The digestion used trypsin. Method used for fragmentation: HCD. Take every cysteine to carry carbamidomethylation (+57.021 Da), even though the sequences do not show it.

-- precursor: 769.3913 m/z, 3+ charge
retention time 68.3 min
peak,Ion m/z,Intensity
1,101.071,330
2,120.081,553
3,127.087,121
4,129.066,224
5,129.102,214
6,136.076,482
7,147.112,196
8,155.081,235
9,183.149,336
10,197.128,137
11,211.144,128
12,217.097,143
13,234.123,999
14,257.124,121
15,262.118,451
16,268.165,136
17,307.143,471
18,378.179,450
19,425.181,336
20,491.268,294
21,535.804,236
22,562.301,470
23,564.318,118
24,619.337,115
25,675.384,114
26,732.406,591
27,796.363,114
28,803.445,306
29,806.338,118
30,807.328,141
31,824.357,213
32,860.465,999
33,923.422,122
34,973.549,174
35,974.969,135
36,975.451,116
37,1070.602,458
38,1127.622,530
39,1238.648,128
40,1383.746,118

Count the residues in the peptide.
24 residues long.

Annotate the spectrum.
101.071 imm(Q), 120.081 imm(F), 127.087 int(GP-CO), 129.066 int(GA), 129.102 y1-H2O, 136.076 imm(Y), 147.112 y1, 155.081 int(GP), 183.149 int(PL-CO), 211.144 int(PL), 234.123 a2, 257.124 int(GAQ), 262.118 b2, 268.165 int(GPL), 307.143 y2, 378.179 y3, 425.181 b3, 491.268 y4, 535.804 y11++, 562.301 y5, 564.318 y12++, 675.384 y6, 732.406 y7, 796.363 a8, 803.445 y8, 807.328 b8-NH3, 824.357 b8, 860.465 y9, 923.422 b9, 973.549 y10, 1070.602 y11, 1127.622 y12, 1238.648 y13-NH3, 1383.746 y15

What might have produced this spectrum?
NFYGGN[Deamidated]GIVGAQGPLGAGIALACK, very high, 99%

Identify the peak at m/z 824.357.
m/z 824.357: b8, the first 8 residues (NFYGGNGI), charge 1+.

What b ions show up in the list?
b2, b3, b8 and b9.

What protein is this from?
Pyruvate dehydrogenase E1 component subunit alpha, testis-specific form, mitochondrial (PDHA2, P29803), residues 157 to 180.